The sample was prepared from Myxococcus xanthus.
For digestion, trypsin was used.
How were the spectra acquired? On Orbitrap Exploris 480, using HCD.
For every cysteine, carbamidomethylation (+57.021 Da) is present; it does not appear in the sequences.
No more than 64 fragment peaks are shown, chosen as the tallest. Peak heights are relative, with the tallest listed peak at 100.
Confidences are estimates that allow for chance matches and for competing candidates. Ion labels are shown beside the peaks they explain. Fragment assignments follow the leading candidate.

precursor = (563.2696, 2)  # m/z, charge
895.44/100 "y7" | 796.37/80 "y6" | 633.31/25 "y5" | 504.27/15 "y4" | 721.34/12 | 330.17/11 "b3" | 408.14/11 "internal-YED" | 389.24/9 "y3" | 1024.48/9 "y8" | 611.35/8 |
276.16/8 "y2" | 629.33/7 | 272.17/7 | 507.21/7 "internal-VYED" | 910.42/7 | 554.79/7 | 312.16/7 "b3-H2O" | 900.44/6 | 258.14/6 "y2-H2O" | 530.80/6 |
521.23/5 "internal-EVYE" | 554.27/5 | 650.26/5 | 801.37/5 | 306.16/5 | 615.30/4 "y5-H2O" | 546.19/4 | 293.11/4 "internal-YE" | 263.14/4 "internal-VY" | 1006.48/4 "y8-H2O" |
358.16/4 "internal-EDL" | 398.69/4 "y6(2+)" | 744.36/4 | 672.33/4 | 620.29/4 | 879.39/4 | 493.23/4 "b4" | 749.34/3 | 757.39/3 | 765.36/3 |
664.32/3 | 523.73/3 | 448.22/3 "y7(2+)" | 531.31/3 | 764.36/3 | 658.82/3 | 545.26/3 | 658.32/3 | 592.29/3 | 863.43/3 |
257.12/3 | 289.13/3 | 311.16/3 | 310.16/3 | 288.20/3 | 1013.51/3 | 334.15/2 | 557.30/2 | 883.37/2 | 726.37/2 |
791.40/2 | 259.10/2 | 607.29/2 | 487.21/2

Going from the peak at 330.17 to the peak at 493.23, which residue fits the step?
The match is tyrosine (Y): gap 163.06, residue mass 163.06.

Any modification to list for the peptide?
None.

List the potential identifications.
1) TEVYEDLEK	0.99

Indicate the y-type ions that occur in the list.
y2, y3, y4, y5, y6, y7 and y8.